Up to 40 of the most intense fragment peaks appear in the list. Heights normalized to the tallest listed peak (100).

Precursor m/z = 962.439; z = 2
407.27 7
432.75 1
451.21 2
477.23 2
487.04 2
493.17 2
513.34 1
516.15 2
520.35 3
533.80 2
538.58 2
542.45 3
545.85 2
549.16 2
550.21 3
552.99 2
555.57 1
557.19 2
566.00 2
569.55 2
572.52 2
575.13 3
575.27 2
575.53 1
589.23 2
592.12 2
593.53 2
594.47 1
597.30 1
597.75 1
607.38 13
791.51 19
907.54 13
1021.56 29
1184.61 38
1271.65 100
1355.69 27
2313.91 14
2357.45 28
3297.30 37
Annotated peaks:
- y3, 407.27
- y4, 520.35
- b6-CH4SO, 589.23
- y5, 607.38
- y7, 791.51
- y9, 1021.56
- y10, 1184.61
- y11, 1271.65
Best match: DGDFAM(+15.99)SYDDALSIFLK - high
Modifications: oxidation on M6 | Calculated mass: 1922.8608 Da | Source protein: Peroxiredoxin (cotE, Q18BV5) | Location: 646-662 | Protein's organism: Clostridioides difficile | Order taken from the database: D1-M6, A11-L12, F15-K17

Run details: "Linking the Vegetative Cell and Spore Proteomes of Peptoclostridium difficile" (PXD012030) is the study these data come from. This sample is of Clostridioides difficile 630 origin. Recorded for this sample: strain: 630; method: 15N metabolic labelling; ZIC-HILIC fractionation; nanoLC FT-ICR MS/MS. The digest was prepared with trypsin.